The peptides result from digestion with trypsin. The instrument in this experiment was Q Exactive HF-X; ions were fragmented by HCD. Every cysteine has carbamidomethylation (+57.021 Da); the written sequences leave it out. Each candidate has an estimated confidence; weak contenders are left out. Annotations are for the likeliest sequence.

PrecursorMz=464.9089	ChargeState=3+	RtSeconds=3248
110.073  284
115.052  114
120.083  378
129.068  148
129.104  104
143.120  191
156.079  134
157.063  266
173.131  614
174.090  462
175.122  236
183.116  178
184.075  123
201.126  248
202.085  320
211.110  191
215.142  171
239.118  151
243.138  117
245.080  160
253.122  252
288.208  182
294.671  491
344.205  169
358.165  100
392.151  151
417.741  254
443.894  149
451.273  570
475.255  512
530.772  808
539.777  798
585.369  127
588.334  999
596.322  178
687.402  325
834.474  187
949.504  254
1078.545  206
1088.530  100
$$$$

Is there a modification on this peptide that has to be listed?
Modifications to report: none.

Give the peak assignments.
Imm-H: 110.073
Imm-F: 120.083
int. SI-28: 173.131
a2: 174.090
y1: 175.122
int. SI-18: 183.116
b2-18: 184.075
int. SI: 201.126
b2: 202.085
int. IE-28: 215.142
int. IE: 243.138
int. ED: 245.080
y2: 288.208
y4^2+: 294.671
y5^2+: 344.205
int. IED: 358.165
int. EDF: 392.151
y6^2+: 417.741
y3: 451.273
y7^2+: 475.255
y8-18^2+: 530.772
y8^2+: 539.777
y4: 588.334
y9^2+: 596.322
y5: 687.402
y6: 834.474
y7: 949.504
y8: 1078.545

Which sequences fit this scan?
NSIEDFVHYIR
Estimated confidence: near certain
Other possibilities: none

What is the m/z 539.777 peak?
Assignment for m/z 539.777: y8^2+, i.e. the last 8 residues (EDFVHYIR), charge 2+.

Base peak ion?
The peak at m/z 588.334 is the ion y4, which here means the last 4 residues (HYIR), charge 1+.

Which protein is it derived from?
Tyrosine recombinase XerD (ripX, A0A2X0PWZ1, Brochothrix thermosphacta), residues 5 to 15; the same sequence is also encoded elsewhere (other genes: 1).